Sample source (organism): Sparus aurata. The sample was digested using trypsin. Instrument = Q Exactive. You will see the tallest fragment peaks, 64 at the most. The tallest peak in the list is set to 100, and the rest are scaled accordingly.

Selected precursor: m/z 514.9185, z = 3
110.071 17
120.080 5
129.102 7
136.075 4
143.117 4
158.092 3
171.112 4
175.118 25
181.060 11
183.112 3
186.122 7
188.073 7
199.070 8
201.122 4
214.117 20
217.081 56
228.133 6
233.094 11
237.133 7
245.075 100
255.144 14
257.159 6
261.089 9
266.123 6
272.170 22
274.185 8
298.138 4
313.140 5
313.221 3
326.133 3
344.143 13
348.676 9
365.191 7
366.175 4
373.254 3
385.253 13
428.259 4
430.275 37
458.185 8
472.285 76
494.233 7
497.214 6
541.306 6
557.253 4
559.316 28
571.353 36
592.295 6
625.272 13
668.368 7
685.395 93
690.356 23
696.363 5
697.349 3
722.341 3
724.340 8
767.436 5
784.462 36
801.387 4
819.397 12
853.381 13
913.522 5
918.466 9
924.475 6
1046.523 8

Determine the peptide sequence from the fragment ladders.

The precursor is at m/z 514.9185, its charge is 3+, and its neutral mass is 1541.734 Da.

Here is the y series, read from the C-terminus and starting from water plus a proton (19.018):
y1 175.118: +156.100 = R
y2 274.185: +99.067 = V
y3 373.254: +99.069 = V
y4 430.275: +57.021 = G
y5 559.316: +129.041 = E
y6 690.356: +131.040 = M
y7 819.397: +129.041 = E
y8 918.466: +99.069 = V
y9 1046.523: +128.057 = Q
Remaining mass between the last y ion and MH+: 496.22 = a gap, not read here

b ladder, read from the N-terminal end, beginning with a proton (1.007):
b2 261.089: +260.082 = a mass that would fit E + M
b4 497.214: +236.125 = a mass that would fit H + V
b5 625.272: +128.058 = Q
b6 724.340: +99.068 = V
b7 853.381: +129.041 = E

That gives [gap 260.082][gap 236.125]QVEMEGVVR; these steps do not settle the rest.

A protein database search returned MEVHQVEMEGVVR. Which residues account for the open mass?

260.082 = ME (calculated 260.083)
236.125 = VH (calculated 236.127)
Peptide mass: 1541.733 Da (calculated).

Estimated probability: 0.99
Interpreted peaks:
mz,ion
110.071,imm H
158.092,y1-NH3
175.118,y1
233.094,a2
257.159,y2-NH3
261.089,b2
274.185,y2
313.140,b5++
365.191,internal VHQ
366.175,internal EVH
373.254,y3
430.275,y4
494.233,internal EVHQ
497.214,b4
541.306,y5-H2O
559.316,y5
592.295,y10++
625.272,b5
690.356,y6
697.349,y12-H2O++
724.340,b6
801.387,y7-H2O
819.397,y7
853.381,b7
918.466,y8
1046.523,y9
Probable second peptide in the scan: DEVNVSLPR, charge 2, m/z 514.77; its peaks: b2 245.075, y2 272.170, b3 344.143, y3 385.253, b4 458.185, y4 472.285, b5 557.253, y5 571.353, y6 685.395, y7 784.462